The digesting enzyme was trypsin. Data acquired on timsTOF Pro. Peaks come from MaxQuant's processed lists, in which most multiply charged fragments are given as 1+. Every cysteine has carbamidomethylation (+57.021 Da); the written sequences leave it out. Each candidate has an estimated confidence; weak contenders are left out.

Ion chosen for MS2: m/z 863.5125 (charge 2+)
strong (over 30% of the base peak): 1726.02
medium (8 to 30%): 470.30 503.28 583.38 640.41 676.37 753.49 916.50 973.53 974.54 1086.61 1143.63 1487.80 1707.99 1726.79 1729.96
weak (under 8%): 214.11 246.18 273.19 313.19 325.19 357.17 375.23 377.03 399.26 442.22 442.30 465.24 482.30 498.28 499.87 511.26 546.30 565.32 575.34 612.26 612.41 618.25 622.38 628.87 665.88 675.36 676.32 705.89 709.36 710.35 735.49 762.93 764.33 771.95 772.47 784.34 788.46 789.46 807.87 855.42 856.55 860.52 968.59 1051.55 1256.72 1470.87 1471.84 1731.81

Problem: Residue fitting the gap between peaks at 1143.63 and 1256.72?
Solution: Measured gap 113.09 versus residue mass 113.08: a match to leucine or isoleucine (L/I).

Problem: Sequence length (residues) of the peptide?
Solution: Residue count: 16.

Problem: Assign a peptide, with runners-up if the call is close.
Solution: ALAK(+86.04)LGIGQLTAQEVK
Conf.: 90%

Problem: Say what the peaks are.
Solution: 246.18: y2; 375.23: y3; 503.28: y4; 675.36: y6; 788.46: y7; 916.50: y8; 973.53: y9; 1086.61: y10; 1143.63: y11; 1256.72: y12; 628.87: y12 2+; 1470.87: y13; 470.30: b4; 583.38: b5; 640.41: b6; 753.49: b7; 762.93: y14-NH3 2+; 622.38: b6-H2O; 735.49: b7-H2O; 442.30: a4; 612.41: a6; 1726.02: precursor

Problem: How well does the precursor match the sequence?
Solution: The calculated value is m/z 863.5091, and the resulting error is +3.9 ppm.

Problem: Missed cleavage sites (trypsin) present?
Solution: No.

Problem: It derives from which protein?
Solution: LETM1 domain-containing protein 1 (Letmd1, Q924L1), residues 289 to 304.